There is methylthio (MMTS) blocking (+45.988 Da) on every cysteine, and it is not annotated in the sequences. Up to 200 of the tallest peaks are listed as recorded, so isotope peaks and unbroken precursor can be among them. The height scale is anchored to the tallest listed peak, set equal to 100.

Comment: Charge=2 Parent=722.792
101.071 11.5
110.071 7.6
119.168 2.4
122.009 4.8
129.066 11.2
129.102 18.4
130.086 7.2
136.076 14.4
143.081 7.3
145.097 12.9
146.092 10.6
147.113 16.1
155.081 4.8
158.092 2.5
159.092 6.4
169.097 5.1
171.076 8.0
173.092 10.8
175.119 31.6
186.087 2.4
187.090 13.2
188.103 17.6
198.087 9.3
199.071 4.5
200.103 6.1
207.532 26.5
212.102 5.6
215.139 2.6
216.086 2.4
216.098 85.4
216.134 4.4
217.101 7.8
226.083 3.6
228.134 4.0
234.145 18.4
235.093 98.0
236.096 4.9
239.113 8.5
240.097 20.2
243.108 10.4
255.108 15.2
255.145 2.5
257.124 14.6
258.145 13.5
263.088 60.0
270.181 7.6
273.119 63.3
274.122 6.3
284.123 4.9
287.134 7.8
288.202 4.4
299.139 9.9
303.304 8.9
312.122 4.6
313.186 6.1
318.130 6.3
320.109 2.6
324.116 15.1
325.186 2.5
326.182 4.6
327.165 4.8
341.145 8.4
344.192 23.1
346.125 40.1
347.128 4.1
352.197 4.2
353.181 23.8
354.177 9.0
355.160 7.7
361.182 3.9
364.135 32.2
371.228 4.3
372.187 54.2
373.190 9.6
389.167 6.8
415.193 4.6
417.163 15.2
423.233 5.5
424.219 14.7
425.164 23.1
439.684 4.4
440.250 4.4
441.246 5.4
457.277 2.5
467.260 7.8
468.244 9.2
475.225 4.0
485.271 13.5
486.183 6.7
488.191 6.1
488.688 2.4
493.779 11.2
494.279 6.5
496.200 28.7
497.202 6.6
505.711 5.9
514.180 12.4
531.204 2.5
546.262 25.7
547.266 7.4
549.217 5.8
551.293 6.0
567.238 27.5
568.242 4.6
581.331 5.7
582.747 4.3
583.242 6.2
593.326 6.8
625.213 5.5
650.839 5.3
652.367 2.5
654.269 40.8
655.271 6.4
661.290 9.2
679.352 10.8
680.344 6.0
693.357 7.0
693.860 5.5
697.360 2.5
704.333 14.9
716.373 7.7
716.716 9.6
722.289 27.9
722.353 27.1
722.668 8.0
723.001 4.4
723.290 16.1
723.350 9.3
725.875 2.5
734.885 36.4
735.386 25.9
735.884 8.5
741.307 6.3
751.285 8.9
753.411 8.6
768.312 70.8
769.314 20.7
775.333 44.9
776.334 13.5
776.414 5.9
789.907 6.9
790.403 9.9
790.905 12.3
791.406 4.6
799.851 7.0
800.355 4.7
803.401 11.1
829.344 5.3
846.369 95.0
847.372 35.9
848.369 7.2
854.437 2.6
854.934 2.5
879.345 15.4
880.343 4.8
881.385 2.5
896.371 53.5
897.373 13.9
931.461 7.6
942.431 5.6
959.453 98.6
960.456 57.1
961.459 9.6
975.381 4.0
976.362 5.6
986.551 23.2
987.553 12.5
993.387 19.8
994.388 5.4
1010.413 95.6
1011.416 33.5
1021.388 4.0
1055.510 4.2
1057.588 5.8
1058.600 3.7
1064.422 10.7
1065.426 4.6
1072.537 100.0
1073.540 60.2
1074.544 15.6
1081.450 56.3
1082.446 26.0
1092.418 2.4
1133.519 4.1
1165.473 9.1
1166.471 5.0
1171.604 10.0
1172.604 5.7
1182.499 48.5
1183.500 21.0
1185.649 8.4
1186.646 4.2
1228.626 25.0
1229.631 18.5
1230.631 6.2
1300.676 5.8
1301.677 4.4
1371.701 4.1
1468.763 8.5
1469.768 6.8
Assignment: CLTANQNSAATCR
Confidence: high, 99%
Mods: only the fixed ones; Protein: Probable helicase senataxin (Setx, A2AKX3); Organism: Mus musculus; Residues the ladder does not order: C1-L2
What each peak is: 175.119 = y1; 324.116 = y2; 425.164 = y3; 496.200 = y4; 567.238 = y5; 654.269 = y6; 768.312 = y7; 896.371 = y8; 1010.413 = y9; 505.711 = y9++; 1081.450 = y10; 1182.499 = y11; 263.088 = b2; 364.135 = b3; 549.217 = b5; 158.092 = y1-NH3; 751.285 = y7-NH3; 879.345 = y8-NH3; 439.684 = y8-H2O++; 993.387 = y9-NH3; 1064.422 = y10-NH3; 1165.473 = y11-NH3; 582.747 = y11-H2O++; 583.242 = y11-NH3++; 346.125 = b3-H2O; 417.163 = b4-H2O; 531.204 = b5-H2O; 122.009 = a1; 235.093 = a2; 255.108 = int NSA-H2O; 273.119 = int NSA; 287.134 = int TAN; 415.193 = int TANQ; 101.071 = imm. Q; 236.096 = a2 13C; 274.122 = int NSA 13C; 347.128 = b3-H2O 13C; 497.202 = y4 13C; 568.242 = y5 13C; 655.271 = y6 13C; 769.314 = y7 13C; 880.343 = y8-NH3 13C; 897.373 = y8 13C; 994.388 = y9-NH3 13C; 1011.416 = y9 13C; 1065.426 = y10-NH3 13C; 1082.446 = y10 13C; 1166.471 = y11-NH3 13C; 1183.500 = y11 13C

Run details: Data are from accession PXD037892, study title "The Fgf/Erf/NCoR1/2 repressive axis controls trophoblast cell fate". organism=Mus musculus. Sample details: strain: TSGFP trophoblast stem cell line; material: trophoblast stem cells; genotype: Tbl1x-3xFlag overexpression; treatment: PD0325901; dose: 3 µM; extract: anti-FLAG co-immunoprecipitation of nuclear extract, on-bead digest; method: Q Exactive HF. The digesting enzyme was trypsin. Fragmentation | HCD.